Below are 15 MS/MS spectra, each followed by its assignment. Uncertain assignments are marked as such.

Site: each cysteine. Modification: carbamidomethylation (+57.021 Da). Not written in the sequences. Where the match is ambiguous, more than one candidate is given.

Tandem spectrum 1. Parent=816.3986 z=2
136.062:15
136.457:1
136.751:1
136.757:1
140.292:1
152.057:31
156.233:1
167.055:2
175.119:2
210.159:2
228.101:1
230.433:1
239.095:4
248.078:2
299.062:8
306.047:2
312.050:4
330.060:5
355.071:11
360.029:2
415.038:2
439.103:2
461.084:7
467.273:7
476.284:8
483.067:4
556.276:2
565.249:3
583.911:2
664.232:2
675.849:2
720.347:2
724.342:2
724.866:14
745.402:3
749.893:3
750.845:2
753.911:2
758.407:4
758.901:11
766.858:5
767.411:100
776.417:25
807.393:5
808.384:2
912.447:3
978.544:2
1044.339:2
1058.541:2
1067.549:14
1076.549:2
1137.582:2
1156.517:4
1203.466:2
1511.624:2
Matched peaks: none
Likeliest peptide: unknown

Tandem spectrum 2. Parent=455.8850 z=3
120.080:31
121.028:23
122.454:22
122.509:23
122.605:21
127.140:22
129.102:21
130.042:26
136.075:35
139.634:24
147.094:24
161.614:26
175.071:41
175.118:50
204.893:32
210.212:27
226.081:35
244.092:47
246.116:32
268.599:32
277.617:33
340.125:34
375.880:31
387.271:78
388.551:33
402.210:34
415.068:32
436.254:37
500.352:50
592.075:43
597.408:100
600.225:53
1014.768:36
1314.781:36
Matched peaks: none
Likeliest peptide: unassigned

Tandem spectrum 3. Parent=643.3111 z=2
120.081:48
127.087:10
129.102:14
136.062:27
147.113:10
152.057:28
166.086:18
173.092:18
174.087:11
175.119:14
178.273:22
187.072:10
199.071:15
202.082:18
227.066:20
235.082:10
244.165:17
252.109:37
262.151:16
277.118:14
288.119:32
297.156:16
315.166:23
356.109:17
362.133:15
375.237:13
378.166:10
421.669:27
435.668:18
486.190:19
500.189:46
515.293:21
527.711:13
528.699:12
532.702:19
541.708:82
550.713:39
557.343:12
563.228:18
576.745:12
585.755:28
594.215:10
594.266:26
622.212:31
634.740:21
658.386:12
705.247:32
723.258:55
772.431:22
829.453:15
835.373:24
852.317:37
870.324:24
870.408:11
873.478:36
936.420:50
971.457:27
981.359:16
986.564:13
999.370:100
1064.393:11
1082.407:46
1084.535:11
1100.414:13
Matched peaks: 175.119 (y1+), 262.151 (y2+), 375.237 (y3+), 870.408 (y7+), 971.457 (y8+), 1084.535 (y9+), 202.082 (b2+), 315.166 (b3+), 557.343 (y5-H3PO4+), 658.386 (y6-H3PO4+), 772.431 (y7-H3PO4+), 873.478 (y8-H3PO4+), 986.564 (y9-H3PO4+), 297.156 (b3-H2O+), 174.087 (a2+)
Likeliest peptide: NSLTNTS[+79.9663]ILSR
Probability correct: 90%
Runners-up: NSLTNT[+79.9663]SILSR, 5%
The doubt is over which residue is modified.
Intensity explained: 17%
Bonds covered: 6 of 10

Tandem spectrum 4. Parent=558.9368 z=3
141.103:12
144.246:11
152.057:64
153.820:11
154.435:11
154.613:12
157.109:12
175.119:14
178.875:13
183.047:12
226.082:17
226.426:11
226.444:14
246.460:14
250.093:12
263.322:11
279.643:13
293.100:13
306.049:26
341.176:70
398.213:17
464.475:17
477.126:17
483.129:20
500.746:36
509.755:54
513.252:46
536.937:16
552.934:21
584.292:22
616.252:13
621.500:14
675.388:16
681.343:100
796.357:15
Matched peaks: none
Likeliest peptide: unassigned

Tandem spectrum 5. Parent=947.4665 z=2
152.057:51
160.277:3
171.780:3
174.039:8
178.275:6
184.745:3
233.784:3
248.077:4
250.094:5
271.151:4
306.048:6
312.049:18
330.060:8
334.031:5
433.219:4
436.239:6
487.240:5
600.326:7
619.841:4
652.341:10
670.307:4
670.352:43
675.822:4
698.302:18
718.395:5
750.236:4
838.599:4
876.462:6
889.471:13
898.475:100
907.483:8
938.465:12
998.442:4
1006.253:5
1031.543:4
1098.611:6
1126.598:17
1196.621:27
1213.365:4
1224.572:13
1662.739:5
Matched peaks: none
Likeliest peptide: unidentified

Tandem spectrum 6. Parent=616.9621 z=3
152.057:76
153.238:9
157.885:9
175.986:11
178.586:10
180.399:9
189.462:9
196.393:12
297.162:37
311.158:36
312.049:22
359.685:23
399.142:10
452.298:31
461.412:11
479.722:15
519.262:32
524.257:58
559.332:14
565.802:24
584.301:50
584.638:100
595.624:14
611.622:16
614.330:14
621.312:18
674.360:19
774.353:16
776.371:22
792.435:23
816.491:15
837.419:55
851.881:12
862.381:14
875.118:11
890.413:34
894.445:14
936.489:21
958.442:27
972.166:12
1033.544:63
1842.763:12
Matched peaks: none
Likeliest peptide: no reliable match

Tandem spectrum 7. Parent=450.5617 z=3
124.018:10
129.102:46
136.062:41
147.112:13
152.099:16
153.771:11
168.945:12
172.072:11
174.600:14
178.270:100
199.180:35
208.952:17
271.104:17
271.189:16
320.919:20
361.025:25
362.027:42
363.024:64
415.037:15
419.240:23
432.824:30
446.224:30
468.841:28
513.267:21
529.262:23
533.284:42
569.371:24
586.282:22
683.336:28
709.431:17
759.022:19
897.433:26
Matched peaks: 147.112 (y1+), 446.224 (y4+), 569.371 (b5+), 129.102 (y1-H2O+), 529.262 (y5-H3PO4+), 586.282 (y6-H3PO4+), 683.336 (y7-H3PO4+), 897.433 (y9-H3PO4+), 513.267 (y10-H3PO4++), 199.180 (a2+)
Likeliest peptide: IIKDVPGT[+79.9663]PSDK
Probability correct: 98%
Intensity explained: 31%
Bonds covered: 3 of 11

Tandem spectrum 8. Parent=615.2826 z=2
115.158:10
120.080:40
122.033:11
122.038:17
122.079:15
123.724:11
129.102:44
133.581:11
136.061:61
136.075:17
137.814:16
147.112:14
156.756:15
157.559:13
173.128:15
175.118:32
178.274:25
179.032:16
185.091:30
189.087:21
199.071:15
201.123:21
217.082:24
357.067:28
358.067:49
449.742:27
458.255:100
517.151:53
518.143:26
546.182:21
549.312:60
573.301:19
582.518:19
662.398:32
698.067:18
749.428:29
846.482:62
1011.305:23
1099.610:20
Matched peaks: 175.118 (y1+), 549.312 (y4+), 662.398 (y5+), 749.428 (y6+), 846.482 (y7+), 217.082 (b2+), 458.255 (y8-H3PO4++), 199.071 (b2-H2O+), 189.087 (a2+), 120.080 (immonium F)
Likeliest peptide: SES[+79.9663]PSIFLNR
Probability correct: 98%
Intensity explained: 38%
Bonds covered: 6 of 9

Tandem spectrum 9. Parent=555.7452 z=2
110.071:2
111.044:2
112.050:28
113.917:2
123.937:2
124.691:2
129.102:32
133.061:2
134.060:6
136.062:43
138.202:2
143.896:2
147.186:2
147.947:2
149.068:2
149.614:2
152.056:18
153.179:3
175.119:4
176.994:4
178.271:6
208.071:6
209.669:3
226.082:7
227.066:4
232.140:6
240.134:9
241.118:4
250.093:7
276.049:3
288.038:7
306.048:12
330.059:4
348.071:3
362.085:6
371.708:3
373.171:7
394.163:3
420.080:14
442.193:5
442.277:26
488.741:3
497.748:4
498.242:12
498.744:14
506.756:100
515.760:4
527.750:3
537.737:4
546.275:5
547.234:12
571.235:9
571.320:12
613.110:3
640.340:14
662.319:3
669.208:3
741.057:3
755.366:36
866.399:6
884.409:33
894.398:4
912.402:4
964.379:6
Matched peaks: 175.119 (y1+), 232.140 (y2+), 442.277 (y4+), 571.320 (y5+), 373.171 (b3+), 669.208 (b5+), 640.340 (y6-H3PO4+), 755.366 (y7-H3PO4+), 884.409 (y8-H3PO4+), 964.379 (y8-H2O+), 240.134 (b2-H2O+), 241.118 (b2-NH3+), 442.193 (b4-H3PO4+), 571.235 (b5-H3PO4+), 506.756 (p-H3PO4++), 547.234 (p-NH3++)
Likeliest peptide: KEDS[+79.9663]EPLGR
Probability correct: 99%
Intensity explained: 47%
Bonds covered: 5 of 8

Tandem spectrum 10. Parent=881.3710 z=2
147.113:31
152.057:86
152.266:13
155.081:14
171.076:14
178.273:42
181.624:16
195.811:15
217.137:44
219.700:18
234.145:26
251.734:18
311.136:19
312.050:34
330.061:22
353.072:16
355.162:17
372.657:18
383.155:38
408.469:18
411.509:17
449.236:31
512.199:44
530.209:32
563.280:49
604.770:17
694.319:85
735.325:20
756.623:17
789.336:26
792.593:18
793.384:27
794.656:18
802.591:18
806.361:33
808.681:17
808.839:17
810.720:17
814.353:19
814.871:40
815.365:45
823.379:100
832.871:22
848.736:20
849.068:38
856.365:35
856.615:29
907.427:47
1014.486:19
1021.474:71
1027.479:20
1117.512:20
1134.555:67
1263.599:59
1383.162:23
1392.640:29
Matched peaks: 147.113 (y1+), 234.145 (y2+), 449.236 (y4+), 563.280 (y5+), 694.319 (y6+), 793.384 (y7+), 907.427 (y8+), 1021.474 (y9+), 1134.555 (y10+), 1263.599 (y11+), 1392.640 (y12+), 171.076 (b2-H3PO4+), 530.209 (b5-H3PO4+)
Likeliest peptide: S[+79.9663]TTEELNNVMNNTSK
Probability correct: 70%
Runners-up: ST[+79.9663]TEELNNVMNNTSK, 25%
The doubt is over which residue is modified.

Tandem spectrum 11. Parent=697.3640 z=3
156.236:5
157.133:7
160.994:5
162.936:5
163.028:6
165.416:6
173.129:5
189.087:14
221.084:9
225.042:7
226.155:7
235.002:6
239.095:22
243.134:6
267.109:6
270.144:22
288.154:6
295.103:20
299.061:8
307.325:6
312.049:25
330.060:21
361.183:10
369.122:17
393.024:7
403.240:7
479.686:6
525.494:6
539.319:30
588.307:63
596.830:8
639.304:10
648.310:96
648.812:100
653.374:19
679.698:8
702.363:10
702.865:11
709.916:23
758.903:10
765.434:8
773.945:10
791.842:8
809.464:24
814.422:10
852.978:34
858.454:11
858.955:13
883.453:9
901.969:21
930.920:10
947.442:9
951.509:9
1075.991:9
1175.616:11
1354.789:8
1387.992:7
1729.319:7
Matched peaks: none
Likeliest peptide: unknown

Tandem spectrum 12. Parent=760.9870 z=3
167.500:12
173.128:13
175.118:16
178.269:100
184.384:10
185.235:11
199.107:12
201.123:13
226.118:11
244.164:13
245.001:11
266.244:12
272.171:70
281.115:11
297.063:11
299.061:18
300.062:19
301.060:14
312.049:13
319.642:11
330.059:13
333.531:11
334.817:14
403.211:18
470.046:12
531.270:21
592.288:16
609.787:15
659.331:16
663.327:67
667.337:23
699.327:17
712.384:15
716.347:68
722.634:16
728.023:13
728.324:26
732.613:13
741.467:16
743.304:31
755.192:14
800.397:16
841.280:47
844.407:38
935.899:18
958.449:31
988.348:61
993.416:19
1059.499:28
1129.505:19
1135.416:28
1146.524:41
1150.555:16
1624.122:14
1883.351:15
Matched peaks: 175.118 (y1+), 272.171 (y2+), 403.211 (y3+), 531.270 (y4+), 659.331 (y5+), 716.347 (y6+), 844.407 (y7+), 958.449 (y8+), 1059.499 (y9+), 1146.524 (y10+), 841.280 (b7+), 988.348 (b8+), 1135.416 (b9+), 699.327 (y6-NH3+), 1129.505 (y10-NH3+), 743.304 (b7-H3PO4+), 728.324 (p-H3PO4+++)
Likeliest peptide: NRNS[+79.9663]SSDFFSTNQGQQMPR
Probability correct: 45%
Runners-up: NRNSS[+79.9663]SDFFSTNQGQQMPR, 40%; NRNSSS[+79.9663]DFFSTNQGQQMPR, 15%
The doubt is over which residue is modified.

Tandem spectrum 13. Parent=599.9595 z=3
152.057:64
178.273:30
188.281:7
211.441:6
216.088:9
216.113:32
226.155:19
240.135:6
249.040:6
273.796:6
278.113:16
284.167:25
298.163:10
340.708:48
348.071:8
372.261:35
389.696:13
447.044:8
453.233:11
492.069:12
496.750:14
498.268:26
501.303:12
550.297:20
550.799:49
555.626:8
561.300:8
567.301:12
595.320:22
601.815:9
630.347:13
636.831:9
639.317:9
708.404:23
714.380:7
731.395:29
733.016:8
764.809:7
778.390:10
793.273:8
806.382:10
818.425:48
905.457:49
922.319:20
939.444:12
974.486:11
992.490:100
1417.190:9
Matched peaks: 372.261 (y3+), 501.303 (y4+), 630.347 (y5+), 731.395 (y6+), 818.425 (y7+), 905.457 (y8+), 453.233 (y8++), 992.490 (y9+), 496.750 (y9++), 601.815 (y11++), 806.382 (b7+), 974.486 (y9-H2O+), 240.135 (b2-NH3+), 498.268 (b5-H3PO4+), 595.320 (b6-H3PO4+), 298.163 (b6-H3PO4++), 708.404 (b7-H3PO4+), 778.390 (a7+), 567.301 (p-H3PO4+++), 226.155 (internal PK)
Likeliest peptide: KQTAS[+79.9663]PLSSSTEEPKK
Probability correct: 95%
Runners-up: KQT[+79.9663]ASPLSSSTEEPKK, 5%
The doubt is over which residue is modified.
Intensity explained: 50%
Bonds covered: 8 of 15

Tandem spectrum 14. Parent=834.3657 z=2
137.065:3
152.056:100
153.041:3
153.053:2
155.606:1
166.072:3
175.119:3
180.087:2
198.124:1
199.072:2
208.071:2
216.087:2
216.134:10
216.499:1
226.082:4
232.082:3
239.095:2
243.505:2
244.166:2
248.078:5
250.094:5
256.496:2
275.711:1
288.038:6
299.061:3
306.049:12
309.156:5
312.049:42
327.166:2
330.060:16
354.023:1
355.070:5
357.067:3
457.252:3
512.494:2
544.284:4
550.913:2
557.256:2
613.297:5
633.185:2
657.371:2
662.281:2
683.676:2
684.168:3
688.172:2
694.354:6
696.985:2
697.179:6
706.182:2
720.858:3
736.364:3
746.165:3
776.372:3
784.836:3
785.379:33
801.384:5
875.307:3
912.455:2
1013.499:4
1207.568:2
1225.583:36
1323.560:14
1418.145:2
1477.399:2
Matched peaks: 175.119 (y1+), 457.252 (y4+), 544.284 (y5+), 657.371 (y6+), 1323.560 (y12+), 662.281 (y12++), 557.256 (b5+), 912.455 (y9-H3PO4+), 1013.499 (y10-H3PO4+), 1225.583 (y12-H3PO4+), 613.297 (y12-H3PO4++), 720.858 (y14-H3PO4++), 199.072 (b2-H2O+), 327.166 (b3-H2O+), 785.379 (p-H3PO4++)
Likeliest peptide: [+42.0106]-SSKPDTGS[+79.9663]EISGPQR
Probability correct: 75%
Runners-up: [+42.0106]-SSKPDT[+79.9663]GSEISGPQR, 20%
The doubt is over which residue is modified.

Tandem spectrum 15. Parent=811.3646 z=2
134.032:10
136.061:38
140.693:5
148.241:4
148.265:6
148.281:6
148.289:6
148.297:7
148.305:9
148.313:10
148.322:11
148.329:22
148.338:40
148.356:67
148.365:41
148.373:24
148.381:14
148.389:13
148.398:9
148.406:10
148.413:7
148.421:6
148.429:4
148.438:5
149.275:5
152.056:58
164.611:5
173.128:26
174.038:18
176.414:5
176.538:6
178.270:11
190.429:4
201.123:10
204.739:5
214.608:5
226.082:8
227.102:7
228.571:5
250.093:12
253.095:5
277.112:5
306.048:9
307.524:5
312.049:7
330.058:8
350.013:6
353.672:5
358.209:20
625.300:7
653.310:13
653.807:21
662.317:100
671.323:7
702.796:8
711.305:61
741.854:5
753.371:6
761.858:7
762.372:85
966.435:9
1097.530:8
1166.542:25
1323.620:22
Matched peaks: none
Likeliest peptide: no peptide assigned

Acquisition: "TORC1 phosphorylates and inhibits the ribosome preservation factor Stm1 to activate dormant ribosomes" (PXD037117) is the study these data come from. The study covers Saccharomyces cerevisiae and Homo sapiens. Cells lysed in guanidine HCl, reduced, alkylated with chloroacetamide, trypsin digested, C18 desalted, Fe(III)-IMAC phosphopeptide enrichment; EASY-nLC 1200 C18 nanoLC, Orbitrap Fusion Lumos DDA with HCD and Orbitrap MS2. The measurements were made on Orbitrap Fusion Lumos.